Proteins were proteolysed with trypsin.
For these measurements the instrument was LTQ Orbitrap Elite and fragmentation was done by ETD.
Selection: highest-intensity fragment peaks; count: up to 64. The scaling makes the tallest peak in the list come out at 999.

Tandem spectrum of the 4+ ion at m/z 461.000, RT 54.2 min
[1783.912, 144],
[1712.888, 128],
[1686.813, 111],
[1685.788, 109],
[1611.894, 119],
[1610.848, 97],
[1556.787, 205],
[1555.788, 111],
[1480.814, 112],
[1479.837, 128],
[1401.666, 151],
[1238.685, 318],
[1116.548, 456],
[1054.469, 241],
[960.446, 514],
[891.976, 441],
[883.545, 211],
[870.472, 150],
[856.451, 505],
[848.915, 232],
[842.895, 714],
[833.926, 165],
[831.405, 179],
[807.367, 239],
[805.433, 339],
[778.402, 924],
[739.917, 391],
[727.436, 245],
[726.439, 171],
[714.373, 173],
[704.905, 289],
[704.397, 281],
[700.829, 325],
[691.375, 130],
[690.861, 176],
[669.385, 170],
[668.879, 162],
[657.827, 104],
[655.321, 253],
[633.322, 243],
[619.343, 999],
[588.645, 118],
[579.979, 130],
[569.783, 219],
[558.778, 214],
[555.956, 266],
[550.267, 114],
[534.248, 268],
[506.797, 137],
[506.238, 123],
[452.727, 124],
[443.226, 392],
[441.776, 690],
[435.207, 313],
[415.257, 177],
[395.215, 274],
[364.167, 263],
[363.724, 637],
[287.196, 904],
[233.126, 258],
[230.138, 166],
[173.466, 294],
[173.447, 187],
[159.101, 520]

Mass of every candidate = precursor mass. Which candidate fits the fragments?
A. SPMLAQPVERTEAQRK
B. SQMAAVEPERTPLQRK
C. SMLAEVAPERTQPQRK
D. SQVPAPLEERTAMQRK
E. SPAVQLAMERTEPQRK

SQMAAVEPERTPLQRK, labeled B. Matched c and z ions: 7 for A, 24 for B, 7 for C, 9 for D and 7 for E.

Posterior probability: 99%
Fragment annotation: z10++ = 619.343, c14++ = 778.402, z2 = 287.196, z7++ = 441.776, z6++ = 363.724, c9 = 960.446, c15++ = 856.451, c10 = 1116.548, z13++ = 739.917, z14++ = 805.433, z10+H = 1238.685, c4 = 435.207, z12++ iso1 = 704.905, z12++ = 704.397, c3 = 364.167, c2 = 233.126, c10++ = 558.778, z7+H = 883.545, c14 iso1 = 1556.787, c8 = 831.405, z3 = 415.257, c13++ = 714.373, z6 = 726.439, z11++ iso1 = 669.385, z11++ = 668.879, z15+++ = 579.979, z13+H = 1479.837, c5 = 506.238, c14 = 1555.788, c12++ = 657.827